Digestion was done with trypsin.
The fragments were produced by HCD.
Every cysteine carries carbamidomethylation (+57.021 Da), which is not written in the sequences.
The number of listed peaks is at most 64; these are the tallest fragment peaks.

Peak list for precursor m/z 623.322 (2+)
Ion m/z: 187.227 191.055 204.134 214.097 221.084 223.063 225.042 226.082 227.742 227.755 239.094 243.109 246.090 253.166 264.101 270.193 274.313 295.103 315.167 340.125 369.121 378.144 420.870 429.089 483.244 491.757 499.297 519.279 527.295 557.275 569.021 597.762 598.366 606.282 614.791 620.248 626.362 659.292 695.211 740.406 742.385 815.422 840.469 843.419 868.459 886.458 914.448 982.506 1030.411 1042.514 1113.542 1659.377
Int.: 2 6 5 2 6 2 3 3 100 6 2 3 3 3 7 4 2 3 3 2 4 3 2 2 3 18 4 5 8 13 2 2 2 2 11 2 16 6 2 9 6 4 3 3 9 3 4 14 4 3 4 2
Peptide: RAEMNGLAAQGK
Match probability: 90%
Modifications: none; Calculated mass: 1244.6296 Da; Matched intensity: 9%; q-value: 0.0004
Fragment annotation: {"y2": 204.134, "b6": 659.292, "b8": 843.419, "b9": 914.448, "b10": 1042.514, "y3-NH3": 315.167, "a8": 815.422, "a9": 886.458}
Likely interfering peptide: LRQEVNQNMN [z=2] - y2 264.101, b2 270.193, y3 378.144, b4 527.295, y5 620.248, b5 626.362, b6 740.406, b7 868.459, b8 982.506, b9 1113.542